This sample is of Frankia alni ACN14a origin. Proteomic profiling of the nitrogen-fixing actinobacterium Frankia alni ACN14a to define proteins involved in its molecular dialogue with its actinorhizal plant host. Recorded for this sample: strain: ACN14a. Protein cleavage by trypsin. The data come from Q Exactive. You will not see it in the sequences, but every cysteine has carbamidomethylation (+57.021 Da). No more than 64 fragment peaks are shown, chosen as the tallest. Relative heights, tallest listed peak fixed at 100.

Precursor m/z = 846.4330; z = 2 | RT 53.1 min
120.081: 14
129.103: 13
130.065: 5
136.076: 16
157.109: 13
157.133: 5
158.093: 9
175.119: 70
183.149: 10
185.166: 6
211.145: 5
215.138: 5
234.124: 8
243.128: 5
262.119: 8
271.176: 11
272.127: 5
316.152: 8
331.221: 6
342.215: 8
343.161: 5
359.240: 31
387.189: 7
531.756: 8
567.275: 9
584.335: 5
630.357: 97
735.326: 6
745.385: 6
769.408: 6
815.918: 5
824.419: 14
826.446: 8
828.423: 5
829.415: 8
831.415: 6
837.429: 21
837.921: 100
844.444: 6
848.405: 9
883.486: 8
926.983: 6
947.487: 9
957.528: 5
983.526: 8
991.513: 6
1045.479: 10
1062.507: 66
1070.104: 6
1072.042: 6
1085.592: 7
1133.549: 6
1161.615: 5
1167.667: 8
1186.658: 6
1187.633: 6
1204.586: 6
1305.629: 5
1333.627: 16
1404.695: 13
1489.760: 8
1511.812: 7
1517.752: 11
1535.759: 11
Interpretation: RMSMTGALVDAAEALR
How sure: 99%
Chemical formula: C69H122N22O23S2
Theoretical neutral mass: 1690.8495 Da
Precursor mass error: +1.2 ppm
Matched intensity: 71%
Protein match: Enoyl-CoA hydratase/isomerase (FRAAL1641, Q0RQ80)
Species: Frankia alni
Neutral mass: 1690.851 Da
Residues whose order the peaks leave open: S3-M4, G6-A7, A14-L15
Interpreted peaks: 837.92 -> p-NH3++, 630.36 -> y6, 175.12 -> y1, 1062.51 -> b10, 359.24 -> y3, 837.43 -> p-H2O++, 1333.63 -> b13, 1404.70 -> y14, 157.11 -> y1-H2O, 271.18 -> y2-NH3, 1535.76 -> y15, 1517.75 -> b15, 1045.48 -> b10-NH3, 567.28 -> b11++, 158.09 -> y1-NH3, 848.41 -> b8, 947.49 -> b9, 1489.76 -> a15, 342.22 -> y3-NH3, 826.45 -> y8-H2O, 531.76 -> b10++, 1085.59 -> y11, 1186.66 -> y12, 735.33 -> b7, 1204.59 -> b12, 745.39 -> y7, 1133.55 -> b11, 844.44 -> y8, 1305.63 -> a13, 957.53 -> y9, 343.16 -> internal AAEA